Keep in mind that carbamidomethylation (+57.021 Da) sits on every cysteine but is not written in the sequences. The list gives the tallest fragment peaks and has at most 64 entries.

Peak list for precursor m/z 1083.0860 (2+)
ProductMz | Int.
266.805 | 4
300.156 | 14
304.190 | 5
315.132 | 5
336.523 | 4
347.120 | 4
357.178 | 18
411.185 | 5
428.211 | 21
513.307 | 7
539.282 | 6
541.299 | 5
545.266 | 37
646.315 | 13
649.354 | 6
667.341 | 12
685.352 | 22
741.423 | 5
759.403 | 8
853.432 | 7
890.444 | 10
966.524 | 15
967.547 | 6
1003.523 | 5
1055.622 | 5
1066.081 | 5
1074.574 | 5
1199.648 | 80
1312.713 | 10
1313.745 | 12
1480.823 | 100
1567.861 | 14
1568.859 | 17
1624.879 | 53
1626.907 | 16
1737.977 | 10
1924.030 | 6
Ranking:
1. LQDALGSPALPVLMLTPSADR: 99%
Modified residues: none; Chemical formula: C95H161N25O30S; Calculated mass: 2164.1562 Da; Precursor mass error: +0.6 ppm; Intensity explained: 86%; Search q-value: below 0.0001; Source protein: histidine kinase (MXAN_5715, Q1D0H0); Neutral mass: 2164.157 Da; Order taken from the database: L1-Q2, P8-A9, P11-V12, P17-R21
Peak annotations: 300.156 internal-DAL, 315.132 internal-QDA, 357.178 b3, 411.185 b4-17, 428.211 b4, 513.307 a5, 541.299 b5, 545.266 y5, 646.315 y6, 667.341 b7-18, 685.352 b7, 759.403 y7, 853.432 b9, 890.444 y8, 966.524 b10, 1003.523 y9, 1074.574 p-17^2, 1199.648 y11, 1312.713 y12, 1480.823 y14, 1567.861 y15, 1568.859 y15 13C, 1624.879 y16, 1737.977 y17, 1924.030 y19

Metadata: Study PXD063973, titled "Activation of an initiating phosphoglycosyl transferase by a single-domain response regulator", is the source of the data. This one is from Myxococcus xanthus DK 1622. Recorded for this sample: strain: DK1622 background; material: cells. Enzyme used for proteolysis: trypsin. Instrument: Orbitrap Exploris 480 (fragmentation by HCD).